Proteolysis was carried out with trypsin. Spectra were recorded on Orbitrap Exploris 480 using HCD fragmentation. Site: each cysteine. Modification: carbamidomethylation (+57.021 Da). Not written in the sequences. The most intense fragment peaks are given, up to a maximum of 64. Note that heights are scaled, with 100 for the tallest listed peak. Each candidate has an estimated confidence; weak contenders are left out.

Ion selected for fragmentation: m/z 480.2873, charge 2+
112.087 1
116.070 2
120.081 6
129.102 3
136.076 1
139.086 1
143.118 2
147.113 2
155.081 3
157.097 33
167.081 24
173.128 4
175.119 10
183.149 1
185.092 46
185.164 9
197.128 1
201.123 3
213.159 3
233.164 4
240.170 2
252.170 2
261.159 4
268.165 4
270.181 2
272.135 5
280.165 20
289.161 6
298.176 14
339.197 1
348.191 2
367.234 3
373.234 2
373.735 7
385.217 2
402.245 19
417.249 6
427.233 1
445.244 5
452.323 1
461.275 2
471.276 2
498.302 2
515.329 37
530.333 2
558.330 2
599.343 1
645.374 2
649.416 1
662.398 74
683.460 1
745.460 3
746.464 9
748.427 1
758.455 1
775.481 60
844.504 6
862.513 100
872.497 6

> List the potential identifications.
PSLFLINR
Match confidence: 0.99
Other contenders: -

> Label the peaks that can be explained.
112.087 imm R-NH3; 120.081 imm F; 157.097 a2; 167.081 b2-H2O; 173.128 int(SL-CO); 175.119 y1; 185.092 b2; 201.123 int(SL); 233.164 int(LF-CO); 261.159 int(LF); 270.181 a3; 272.135 y2-NH3; 280.165 b3-H2O; 289.161 y2; 298.176 b3; 348.191 int(SLF); 385.217 y3-NH3; 402.245 y3; 417.249 a4; 427.233 b4-H2O; 445.244 b4; 461.275 int(SLFL); 471.276 prec-H2O^2; 498.302 y4-NH3; 515.329 y4; 530.333 a5; 558.330 b5; 645.374 y5-NH3; 662.398 y5; 758.455 y6-NH3; 775.481 y6; 844.504 y7-H2O; 862.513 y7

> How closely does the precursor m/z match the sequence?
Error 0.0 ppm vs. calculated m/z 480.2873.